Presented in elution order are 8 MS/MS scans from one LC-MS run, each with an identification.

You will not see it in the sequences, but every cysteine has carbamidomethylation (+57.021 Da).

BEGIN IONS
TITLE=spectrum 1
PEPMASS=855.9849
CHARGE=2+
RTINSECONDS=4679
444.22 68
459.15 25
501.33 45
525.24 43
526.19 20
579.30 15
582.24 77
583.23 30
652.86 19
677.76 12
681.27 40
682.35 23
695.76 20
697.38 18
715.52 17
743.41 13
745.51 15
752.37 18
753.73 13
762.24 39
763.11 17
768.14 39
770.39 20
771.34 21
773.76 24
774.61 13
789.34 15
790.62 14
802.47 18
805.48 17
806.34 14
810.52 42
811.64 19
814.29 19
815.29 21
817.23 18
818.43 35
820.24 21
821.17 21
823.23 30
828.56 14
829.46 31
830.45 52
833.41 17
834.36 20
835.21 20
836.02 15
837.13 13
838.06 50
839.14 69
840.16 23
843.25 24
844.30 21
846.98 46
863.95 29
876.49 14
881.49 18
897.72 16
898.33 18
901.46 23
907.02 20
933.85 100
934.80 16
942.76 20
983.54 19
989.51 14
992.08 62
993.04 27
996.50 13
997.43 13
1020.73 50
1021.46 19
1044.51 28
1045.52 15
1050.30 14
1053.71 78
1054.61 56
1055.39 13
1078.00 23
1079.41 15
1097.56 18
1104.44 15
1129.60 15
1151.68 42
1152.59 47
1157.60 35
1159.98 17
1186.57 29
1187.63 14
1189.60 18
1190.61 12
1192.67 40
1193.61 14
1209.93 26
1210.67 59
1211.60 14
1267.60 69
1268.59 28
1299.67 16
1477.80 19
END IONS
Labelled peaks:
b(7)+: 582.24
b(14)+: 1267.60
y(4)+: 444.22
b(13)+: 1210.67
y(8)+: 830.45
parent-H2O++: 846.98
y(5)+: 501.33
b(6)+: 525.24
b(9)+: 810.52
b(13)-H2O+: 1192.67
b(7)+ 13C: 583.23
y(12)+: 1186.57
b(14)+ 13C: 1268.59
y(9)+: 901.46
b(6)+ 13C: 526.19
b(16)+: 1477.80
b(9)+ 13C: 811.64
b(8)+: 697.38
b(10)+: 881.49
b(12)+: 1097.56
y(7)+: 715.52
y(13)+: 1299.67
y(11)+: 1129.60
b(13)-H2O+ 13C: 1193.61
y(12)+ 13C: 1187.63
b(13)+ 13C: 1211.60
b(11)+: 996.50
Hits:
* AAVAVLGDLADTLGPISK | very strong, 99%

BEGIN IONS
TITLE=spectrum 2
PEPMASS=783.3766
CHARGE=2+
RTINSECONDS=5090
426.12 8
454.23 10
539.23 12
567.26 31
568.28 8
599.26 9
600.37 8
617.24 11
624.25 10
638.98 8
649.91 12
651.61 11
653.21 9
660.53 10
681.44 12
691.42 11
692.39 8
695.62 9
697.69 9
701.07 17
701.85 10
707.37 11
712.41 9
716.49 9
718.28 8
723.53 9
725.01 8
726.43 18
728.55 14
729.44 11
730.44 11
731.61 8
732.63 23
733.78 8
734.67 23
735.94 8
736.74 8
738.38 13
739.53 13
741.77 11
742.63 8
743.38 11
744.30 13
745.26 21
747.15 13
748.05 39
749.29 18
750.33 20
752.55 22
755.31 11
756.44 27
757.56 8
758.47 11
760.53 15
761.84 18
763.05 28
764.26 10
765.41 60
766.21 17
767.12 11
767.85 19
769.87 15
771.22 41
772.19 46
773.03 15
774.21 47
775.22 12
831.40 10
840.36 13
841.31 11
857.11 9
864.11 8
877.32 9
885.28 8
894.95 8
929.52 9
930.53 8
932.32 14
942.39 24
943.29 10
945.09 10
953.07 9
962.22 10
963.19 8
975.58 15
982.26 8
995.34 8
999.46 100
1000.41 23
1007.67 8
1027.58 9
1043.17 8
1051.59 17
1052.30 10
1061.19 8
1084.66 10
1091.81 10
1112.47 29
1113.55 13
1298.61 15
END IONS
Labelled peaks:
y(8)+: 999.46
parent-H2O++: 774.21
b(5)+: 567.26
y(9)+: 1112.47
y(7)+: 942.39
y(8)+ 13C: 1000.41
y(5)+: 726.43
y(10)+: 1298.61
b(8)+: 840.36
y(9)+ 13C: 1113.55
a(5)+: 539.23
b(7)-H2O+: 707.37
b(6)+: 624.25
b(4)+: 454.23
y(7)+ 13C: 943.29
b(5)+ 13C: 568.28
y(8)-NH3+: 982.26
Hits:
* GPIWLGTDWDMFK | very strong, 98%

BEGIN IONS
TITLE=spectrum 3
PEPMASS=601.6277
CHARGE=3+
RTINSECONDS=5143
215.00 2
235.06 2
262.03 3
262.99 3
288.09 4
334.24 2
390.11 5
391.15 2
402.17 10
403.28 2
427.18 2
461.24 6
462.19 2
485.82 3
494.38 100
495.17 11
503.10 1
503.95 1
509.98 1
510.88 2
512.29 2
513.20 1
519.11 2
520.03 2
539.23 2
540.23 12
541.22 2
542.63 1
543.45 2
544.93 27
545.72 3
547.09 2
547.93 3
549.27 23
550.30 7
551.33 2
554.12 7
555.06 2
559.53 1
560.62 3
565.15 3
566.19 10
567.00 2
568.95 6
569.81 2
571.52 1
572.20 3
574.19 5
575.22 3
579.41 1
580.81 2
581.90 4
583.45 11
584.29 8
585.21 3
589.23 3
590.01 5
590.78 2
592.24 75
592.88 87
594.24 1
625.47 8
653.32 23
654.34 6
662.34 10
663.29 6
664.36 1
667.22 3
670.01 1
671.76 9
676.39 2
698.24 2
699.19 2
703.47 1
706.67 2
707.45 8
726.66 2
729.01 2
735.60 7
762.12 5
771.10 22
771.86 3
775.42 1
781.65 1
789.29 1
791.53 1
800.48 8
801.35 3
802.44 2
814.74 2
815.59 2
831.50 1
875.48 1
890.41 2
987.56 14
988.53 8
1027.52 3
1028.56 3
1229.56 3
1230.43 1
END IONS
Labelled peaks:
y(15)++: 771.10
y(10)++: 540.23
b(13)++: 671.76
y(12)++: 625.47
b(5)+: 554.12
y(14)++: 735.60
y(4)+: 461.24
y(11)++: 568.95
y(5)+: 574.19
y(3)+: 390.11
b(6)+: 667.22
y(2)+: 262.03
b(12)+: 1229.56
a(2)+: 235.06
b(5)+ 13C: 555.06
b(3)+: 334.24
y(4)+ 13C: 462.19
b(12)+ 13C: 1230.43
Hits:
* DFAGYLGTFGAELAQSR | strong, 90%

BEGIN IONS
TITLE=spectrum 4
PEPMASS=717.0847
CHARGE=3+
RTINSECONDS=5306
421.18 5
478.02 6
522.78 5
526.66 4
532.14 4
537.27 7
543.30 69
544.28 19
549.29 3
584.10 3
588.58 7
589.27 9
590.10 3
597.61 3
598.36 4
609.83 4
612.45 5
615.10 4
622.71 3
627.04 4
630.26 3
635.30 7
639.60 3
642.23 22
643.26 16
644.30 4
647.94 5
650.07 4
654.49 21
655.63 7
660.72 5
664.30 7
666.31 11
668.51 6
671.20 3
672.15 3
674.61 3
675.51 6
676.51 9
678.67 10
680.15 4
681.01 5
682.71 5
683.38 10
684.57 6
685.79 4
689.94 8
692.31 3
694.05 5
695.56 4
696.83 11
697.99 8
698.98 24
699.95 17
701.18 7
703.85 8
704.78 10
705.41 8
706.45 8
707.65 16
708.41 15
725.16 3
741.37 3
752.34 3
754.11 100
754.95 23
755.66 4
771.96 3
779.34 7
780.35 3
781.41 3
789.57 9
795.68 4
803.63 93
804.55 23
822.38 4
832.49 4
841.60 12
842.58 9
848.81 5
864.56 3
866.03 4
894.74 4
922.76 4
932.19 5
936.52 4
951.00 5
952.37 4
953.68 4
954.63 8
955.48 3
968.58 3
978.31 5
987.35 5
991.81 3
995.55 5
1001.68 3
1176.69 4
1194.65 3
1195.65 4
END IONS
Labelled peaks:
b(15)++: 754.11
b(16)++: 803.63
y(5)+: 543.30
y(6)+ or y(12)++: 642.23
b(13)++: 654.49
y(5)+ 13C: 544.28
y(8)+: 841.60
b(7)+: 666.31
y(13)-H2O++: 676.51
y(9)+: 954.63
b(6)+: 537.27
b(8)+: 779.34
b(12)+: 1194.65
b(8)+ 13C: 780.35
y(9)+ 13C: 955.48
Hits:
* PAIGVVELSQSIIQAVPLSAR selected as M+1 | strong, 90%

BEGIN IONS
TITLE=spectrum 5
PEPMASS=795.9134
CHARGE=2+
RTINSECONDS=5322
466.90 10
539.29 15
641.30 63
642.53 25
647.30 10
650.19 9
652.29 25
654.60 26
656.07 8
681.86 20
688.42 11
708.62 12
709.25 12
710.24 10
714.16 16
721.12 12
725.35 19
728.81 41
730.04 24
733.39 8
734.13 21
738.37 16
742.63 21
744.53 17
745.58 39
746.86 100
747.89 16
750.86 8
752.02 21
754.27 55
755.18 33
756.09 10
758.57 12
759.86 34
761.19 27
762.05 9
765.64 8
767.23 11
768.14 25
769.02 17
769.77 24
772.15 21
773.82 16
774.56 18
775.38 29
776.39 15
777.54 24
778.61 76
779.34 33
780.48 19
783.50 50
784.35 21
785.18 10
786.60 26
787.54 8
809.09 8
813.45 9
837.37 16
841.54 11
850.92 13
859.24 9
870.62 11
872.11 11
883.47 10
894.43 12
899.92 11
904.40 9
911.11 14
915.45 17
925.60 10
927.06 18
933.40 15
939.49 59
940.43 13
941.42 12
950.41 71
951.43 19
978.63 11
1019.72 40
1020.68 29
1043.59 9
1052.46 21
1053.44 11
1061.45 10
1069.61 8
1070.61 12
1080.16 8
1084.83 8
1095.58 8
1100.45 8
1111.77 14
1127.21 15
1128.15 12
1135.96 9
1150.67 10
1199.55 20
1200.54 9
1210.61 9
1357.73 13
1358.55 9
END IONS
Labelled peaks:
b(8)+: 950.41
y(5)+: 641.30
y(8)+: 939.49
y(6)+: 754.27
y(6)+ 13C: 755.18
b(5)+: 652.29
y(9)+: 1052.46
y(10)+: 1199.55
y(11)++: 681.86
b(8)+ 13C: 951.43
b(7)+: 837.37
y(12)++: 738.37
b(8)-NH3+: 933.40
b(4)+: 539.29
b(11)+: 1357.73
y(8)+ 13C: 940.43
b(6)+: 709.25
y(9)+ 13C: 1053.44
y(10)+ 13C: 1200.54
b(11)+ 13C: 1358.55
b(10)+: 1210.61
Hits:
* DLYFLGQLPYFSK | very strong, 99%

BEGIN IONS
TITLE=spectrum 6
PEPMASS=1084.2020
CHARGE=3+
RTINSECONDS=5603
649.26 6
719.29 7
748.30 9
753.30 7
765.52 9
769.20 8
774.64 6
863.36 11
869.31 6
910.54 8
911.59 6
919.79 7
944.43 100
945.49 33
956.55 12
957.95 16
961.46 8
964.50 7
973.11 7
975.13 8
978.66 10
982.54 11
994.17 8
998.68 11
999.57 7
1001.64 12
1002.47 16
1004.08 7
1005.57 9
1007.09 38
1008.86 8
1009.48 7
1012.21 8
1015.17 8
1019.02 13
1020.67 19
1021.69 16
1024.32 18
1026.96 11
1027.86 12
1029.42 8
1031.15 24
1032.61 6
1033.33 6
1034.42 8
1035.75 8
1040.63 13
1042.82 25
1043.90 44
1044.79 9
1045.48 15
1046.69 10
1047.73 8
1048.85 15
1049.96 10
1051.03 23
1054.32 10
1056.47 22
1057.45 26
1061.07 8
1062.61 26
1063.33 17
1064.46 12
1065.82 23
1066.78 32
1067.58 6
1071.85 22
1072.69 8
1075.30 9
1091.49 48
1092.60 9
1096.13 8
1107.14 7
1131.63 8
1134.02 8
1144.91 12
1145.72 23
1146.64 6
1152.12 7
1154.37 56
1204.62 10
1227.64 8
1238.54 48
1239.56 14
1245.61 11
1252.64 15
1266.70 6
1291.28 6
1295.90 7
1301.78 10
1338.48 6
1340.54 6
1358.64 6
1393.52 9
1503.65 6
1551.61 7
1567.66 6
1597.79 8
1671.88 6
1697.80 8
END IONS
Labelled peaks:
y(8)+: 944.43
b(21)++: 1154.37
y(9)+: 1091.49
y(10)+: 1238.54
b(19)++ or y(27)+++: 1007.09
y(8)+ 13C: 945.49
b(18)++: 957.95
y(10)+ 13C: 1239.56
b(10)+: 982.54
b(24)++: 1301.78
y(6)+: 748.30
y(9)+ 13C: 1092.60
y(17)++: 1034.42
y(13)+: 1597.79
b(10)-H2O+: 964.50
y(5)+: 649.26
b(9)+: 869.31
b(25)++: 1358.64
Hits:
* TMPGGKPVTLSDQDILEMVFFPVVNEACR | strong, 90%

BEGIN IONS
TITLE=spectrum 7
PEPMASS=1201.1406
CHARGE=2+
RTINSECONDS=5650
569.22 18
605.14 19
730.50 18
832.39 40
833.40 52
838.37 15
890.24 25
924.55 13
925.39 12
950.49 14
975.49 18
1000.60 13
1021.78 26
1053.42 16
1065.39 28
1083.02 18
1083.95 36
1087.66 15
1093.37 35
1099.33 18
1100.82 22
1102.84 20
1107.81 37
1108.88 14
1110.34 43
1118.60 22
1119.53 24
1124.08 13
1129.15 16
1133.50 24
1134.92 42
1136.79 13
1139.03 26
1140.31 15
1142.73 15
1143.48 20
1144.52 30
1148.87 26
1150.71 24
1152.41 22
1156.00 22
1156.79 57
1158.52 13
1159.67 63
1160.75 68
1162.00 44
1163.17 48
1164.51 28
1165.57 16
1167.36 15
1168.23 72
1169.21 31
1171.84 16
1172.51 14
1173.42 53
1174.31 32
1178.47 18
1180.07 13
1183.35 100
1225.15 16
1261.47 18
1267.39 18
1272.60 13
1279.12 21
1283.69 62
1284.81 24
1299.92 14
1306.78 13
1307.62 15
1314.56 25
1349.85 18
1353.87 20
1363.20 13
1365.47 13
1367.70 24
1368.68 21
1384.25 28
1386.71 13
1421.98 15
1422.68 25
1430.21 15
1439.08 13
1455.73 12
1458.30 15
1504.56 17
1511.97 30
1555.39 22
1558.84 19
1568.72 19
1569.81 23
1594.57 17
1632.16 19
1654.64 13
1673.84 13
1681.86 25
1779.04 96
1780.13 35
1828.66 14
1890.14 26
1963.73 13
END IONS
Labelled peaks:
y(16)+: 1779.04
y(11)+: 1283.69
b(8)+: 833.40
y(16)+ 13C: 1780.13
y(13)+: 1511.97
b(13)+: 1314.56
y(15)+: 1681.86
y(16)++ or b(9)+: 890.24
y(11)+ 13C: 1284.81
y(14)+ 13C: 1569.81
b(11)+: 1118.60
y(14)+: 1568.72
y(6)+: 730.50
y(9)+: 1087.66
Hits:
* ATVYSTPIGDLPVDLEVIEELK | strong, 90%

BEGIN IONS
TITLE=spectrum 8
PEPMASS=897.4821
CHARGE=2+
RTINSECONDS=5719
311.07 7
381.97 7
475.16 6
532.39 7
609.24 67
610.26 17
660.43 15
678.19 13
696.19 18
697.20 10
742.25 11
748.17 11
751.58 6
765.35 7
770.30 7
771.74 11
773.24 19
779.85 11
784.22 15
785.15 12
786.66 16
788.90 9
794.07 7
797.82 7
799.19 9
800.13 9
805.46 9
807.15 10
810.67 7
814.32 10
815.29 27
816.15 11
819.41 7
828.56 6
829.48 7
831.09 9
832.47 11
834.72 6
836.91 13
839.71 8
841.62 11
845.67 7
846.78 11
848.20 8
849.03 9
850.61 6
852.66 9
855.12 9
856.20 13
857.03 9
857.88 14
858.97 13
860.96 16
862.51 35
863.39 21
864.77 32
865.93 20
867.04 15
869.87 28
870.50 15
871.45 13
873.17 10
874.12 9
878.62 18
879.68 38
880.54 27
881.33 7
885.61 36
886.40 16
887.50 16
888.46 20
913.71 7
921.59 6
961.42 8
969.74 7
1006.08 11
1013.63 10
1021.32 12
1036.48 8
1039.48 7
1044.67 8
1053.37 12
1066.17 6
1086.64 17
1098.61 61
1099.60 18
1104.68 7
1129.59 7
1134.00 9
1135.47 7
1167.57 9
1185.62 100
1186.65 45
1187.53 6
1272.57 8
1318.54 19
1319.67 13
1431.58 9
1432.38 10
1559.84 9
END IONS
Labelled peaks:
y(10)+: 1185.62
b(6)+: 609.24
y(9)+: 1098.61
y(10)+ 13C: 1186.65
parent-H2O++: 888.46
b(7)+: 696.19
y(9)+ 13C: 1099.60
b(6)+ 13C: 610.26
y(5)+: 660.43
b(7)-H2O+: 678.19
b(10)+: 1021.32
b(7)+ 13C: 697.20
y(10)-H2O+: 1167.57
b(3)+: 311.07
y(4)+: 532.39
a(8)+: 765.35
Hits:
* [Gln->pyro-Glu]-QQAANISPEVIQMLLR | very strong, 99%

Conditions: Digestion was done with trypsin. Peptides were fragmented with CID. Fragment m/z values are accurate only to about 0.5.